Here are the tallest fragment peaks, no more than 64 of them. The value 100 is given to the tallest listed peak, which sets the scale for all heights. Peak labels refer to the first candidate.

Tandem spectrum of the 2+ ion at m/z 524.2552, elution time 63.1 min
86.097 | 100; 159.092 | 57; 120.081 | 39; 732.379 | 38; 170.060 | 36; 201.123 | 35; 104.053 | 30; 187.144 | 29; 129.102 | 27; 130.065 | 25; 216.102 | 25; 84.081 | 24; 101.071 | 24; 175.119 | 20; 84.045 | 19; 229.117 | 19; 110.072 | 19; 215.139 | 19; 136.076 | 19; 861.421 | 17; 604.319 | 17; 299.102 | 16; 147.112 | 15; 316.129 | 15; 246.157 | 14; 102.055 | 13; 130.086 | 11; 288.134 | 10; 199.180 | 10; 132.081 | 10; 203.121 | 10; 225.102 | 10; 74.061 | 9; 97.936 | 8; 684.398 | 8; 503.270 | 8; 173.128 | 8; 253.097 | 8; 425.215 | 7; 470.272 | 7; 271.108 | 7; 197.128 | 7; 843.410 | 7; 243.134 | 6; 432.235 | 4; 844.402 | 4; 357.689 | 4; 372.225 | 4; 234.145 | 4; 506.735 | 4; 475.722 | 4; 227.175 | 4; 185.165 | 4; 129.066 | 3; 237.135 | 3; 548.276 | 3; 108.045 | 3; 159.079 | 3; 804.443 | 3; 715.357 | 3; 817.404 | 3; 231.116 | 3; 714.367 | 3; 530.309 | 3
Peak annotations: y1 at 175.119 | y2 at 246.157 | y3 at 432.235 | y4 at 503.270 | y5 at 604.319 | y6 at 732.379 | y7 at 861.421 | b2 at 316.129 | y6-H2O at 714.367 | y6-NH3 at 715.357 | y6-H2O^2 at 357.689 | y7-H2O at 843.410 | y7-NH3 at 844.402 | a2 at 288.134 | imm T at 74.061 | imm E-H2O at 84.045 | imm Q at 101.071 | imm E at 102.055 | imm W at 159.092
Putative peptide: WEQTAWAR
Estimated confidence: secure
Mods: none; Formula: C48H66N14O13; Monoisotopic mass: 1046.4934 Da; Mass error: +2.4 ppm; Intensity explained: 31%; Bond coverage: 7 of 7; Organism: Nematostella vectensis; Measured neutral mass: 1046.496 Da

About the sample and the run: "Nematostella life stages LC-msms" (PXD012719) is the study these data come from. The sample analysed here came from Nematostella vectensis. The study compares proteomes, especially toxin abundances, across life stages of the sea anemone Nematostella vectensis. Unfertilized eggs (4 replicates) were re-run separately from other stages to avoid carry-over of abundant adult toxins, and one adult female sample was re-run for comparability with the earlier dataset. Proteolytic enzyme: trypsin. The mass spectrometer used was Q Exactive, with HCD as the fragmentation method.